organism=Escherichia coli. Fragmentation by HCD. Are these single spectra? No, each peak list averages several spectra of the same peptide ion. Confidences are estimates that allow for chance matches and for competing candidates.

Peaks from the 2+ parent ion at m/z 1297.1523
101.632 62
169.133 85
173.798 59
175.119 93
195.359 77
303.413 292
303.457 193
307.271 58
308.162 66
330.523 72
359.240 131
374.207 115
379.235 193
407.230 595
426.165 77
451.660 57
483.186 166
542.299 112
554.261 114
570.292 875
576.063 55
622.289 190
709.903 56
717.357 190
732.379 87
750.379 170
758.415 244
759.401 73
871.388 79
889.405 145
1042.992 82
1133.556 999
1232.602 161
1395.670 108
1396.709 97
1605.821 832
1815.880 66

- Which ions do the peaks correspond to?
  y1 +R 175.119
y3 +LA 359.240
y7 758.415
y10 +PYD 1133.556
y12 +YV 1395.670
y14 +PI 1605.821
b3 +Q(-17.03)VP 308.162
b4 +V 407.230
b5 +Y 570.292
b6 +F 717.357
b8 +DG 889.405
b8-H2O 871.388
a4 379.235
a5 542.299
int(PIY) 374.207
int(YFD) 426.165
int(YFDG) 483.186
int(PVYFD) 622.289

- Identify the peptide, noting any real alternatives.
  Q(-17.03)VPVYFDGVPIYVPYDGNLDLAR
Match probability: 0.99
Close rivals: none found

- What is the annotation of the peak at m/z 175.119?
  The ion at m/z 175.119 is y1, corresponding to the last residue (R), charge 1+.